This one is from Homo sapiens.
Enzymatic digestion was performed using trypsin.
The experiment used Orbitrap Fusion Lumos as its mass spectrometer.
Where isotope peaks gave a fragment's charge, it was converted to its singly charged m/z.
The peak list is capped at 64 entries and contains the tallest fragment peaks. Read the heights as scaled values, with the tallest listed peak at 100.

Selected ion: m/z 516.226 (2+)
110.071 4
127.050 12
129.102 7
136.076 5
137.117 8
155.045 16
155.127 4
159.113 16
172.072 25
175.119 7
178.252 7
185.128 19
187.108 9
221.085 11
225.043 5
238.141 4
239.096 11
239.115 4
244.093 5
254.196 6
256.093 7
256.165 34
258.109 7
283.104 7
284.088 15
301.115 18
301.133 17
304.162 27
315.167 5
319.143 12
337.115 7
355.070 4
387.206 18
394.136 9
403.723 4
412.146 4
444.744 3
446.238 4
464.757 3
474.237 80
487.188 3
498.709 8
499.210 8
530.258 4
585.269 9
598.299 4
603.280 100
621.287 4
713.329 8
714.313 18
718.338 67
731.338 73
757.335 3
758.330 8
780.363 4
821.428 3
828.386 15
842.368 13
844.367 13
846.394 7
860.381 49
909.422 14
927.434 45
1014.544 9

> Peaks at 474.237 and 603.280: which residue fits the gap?
A residue mass of 129.043, that of glutamate (E), matches the observed gap of 129.043.

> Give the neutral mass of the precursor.
It is 1030.437 Da, since (m/z − 1.00728) × 2 gives that value.

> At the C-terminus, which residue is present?
That is arginine (R).

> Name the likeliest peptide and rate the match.
GNEQESMAR(+10)
Assignment confidence: 0.99

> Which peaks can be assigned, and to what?
185.13 is y1 | 256.17 is y2 | 387.21 is y3 | 474.24 is y4 | 603.28 is y5 | 731.34 is y6 | 860.38 is y7 | 172.07 is b2 | 301.12 is b3 | 585.27 is y5-18 | 713.33 is y6-18 | 714.31 is y6-17 | 842.37 is y7-18 | 155.05 is b2-17 | 283.10 is b3-18 | 284.09 is b3-17 | 412.15 is b4-17 | 244.09 is internal NE | 258.11 is internal EQ

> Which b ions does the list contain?
b2 and b3.